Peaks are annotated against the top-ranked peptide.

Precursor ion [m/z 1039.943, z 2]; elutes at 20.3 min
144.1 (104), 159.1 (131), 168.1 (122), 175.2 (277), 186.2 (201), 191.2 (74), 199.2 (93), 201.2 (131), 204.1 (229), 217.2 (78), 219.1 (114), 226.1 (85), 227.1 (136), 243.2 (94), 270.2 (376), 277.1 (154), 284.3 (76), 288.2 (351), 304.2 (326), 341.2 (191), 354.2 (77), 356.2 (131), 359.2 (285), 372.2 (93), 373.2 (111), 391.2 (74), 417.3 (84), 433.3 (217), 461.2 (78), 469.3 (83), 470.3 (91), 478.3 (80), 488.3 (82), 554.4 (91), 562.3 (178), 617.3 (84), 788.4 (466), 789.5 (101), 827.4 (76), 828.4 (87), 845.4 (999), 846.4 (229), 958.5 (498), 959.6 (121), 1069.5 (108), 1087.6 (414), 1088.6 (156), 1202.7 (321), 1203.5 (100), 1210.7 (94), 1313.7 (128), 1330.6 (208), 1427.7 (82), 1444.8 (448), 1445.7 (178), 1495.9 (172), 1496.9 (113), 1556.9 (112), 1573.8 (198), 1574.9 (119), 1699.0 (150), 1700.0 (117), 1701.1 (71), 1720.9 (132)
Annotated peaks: 159.1 (b2) | 175.2 (y1) | 270.2 (b3-H2O) | 288.2 (b3) | 304.2 (y2) | 341.2 (b4-H2O) | 359.2 (b4) | 433.3 (y3) | 478.3 (a5) | 488.3 (b5-H2O) | 562.3 (y4) | 617.3 (b6-H2O) | 788.4 (y6) | 789.5 (y6 iso1) | 827.4 (y7-H2O) | 828.4 (y7-NH3) | 845.4 (y7) | 846.4 (y7 iso1) | 958.5 (y8) | 959.6 (y8 iso1) | 1069.5 (y9-H2O) | 1087.6 (y9) | 1088.6 (y9 iso1) | 1202.7 (y10) | 1203.5 (y10 iso1) | 1313.7 (y11-NH3) | 1330.6 (y11) | 1427.7 (y12-NH3) | 1444.8 (y12) | 1445.7 (y12 iso1) | 1573.8 (y13) | 1574.9 (y13 iso1) | 1720.9 (y14)
Proposed sequence: ASEAFENQDELGPEEEER, 99%
Elemental formula: C85H127N23O38; Species: Apis mellifera; Observed mass: 2077.871 Da; Stretches of unproven order: A1-S2, P13-E14

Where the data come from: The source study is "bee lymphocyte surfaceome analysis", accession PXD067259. This one is from Apis mellifera. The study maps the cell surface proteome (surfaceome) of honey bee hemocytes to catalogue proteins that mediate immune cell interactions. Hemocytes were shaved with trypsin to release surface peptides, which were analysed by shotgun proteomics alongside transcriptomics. Hemolymph hemocytes pelleted, washed with EDTA-DPBS or EDTA-ABC, cell-surface shaving with trypsin 1 h at 37°C, supernatant further digested 16 h, Omix tip cleanup; nano LC (uPAC column) on Orbitrap Exploris 240, 60 min DDA shotgun. Recorded for this sample: material: hemocytes; extract: cell-surface tryptic shaving peptides. Digestion enzyme: trypsin. The instrument in this experiment was Orbitrap Exploris 240; ions were fragmented by HCD. Fragments were measured at unit resolution, so match them within 0.5 m/z.